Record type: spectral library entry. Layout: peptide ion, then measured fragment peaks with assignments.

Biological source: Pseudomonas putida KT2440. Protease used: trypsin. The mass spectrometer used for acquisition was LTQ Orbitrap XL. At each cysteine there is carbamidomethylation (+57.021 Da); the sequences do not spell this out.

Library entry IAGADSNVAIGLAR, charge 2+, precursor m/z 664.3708
136.076 66.7
157.133 55.0 "a(2)"
175.119 30.7 "y(1)"
185.129 35.8 "b(2)"
187.071 14.5 "int AD"
210.025 100.0
242.149 29.9 "b(3)"
242.981 30.6
244.093 52.2 "int GAD"
416.262 45.8 "y(4)"
529.349 7.7 "y(5)"
600.385 80.8 "y(6)"
699.445 15.6 "y(7)"
791.384 68.6
805.397 30.5
806.398 71.1
900.528 36.2 "y(9)"
919.484 38.6
1015.545 43.7 "y(10)"
1143.612 66.0 "y(12)"
Match confidence: near certain, 99%

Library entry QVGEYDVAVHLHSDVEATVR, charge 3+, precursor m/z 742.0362
175.119 8.8 "y(1)"
183.113 50.1
187.071 62.2 "int GE"
200.139 84.9 "a(2)"
219.079 31.3
632.322 30.0 "y(11)^2"
717.378 31.2 "y(13)^2"
736.031 75.5 "prec-18^3"
766.910 20.2 "y(14)^2"
824.419 34.8 "y(15)^2"
876.435 45.3 "y(8)"
891.463 8.4
905.949 31.9 "y(16)^2"
988.499 21.0
992.537 9.0
998.991 100.0 "y(18)^2"
1013.498 73.5 "y(9)"
1044.498 8.8
1045.489 36.7
1126.580 20.8 "y(10)"
1144.571 9.3
1145.581 19.2
1263.650 9.7 "y(11)"
Match confidence: near certain, 99%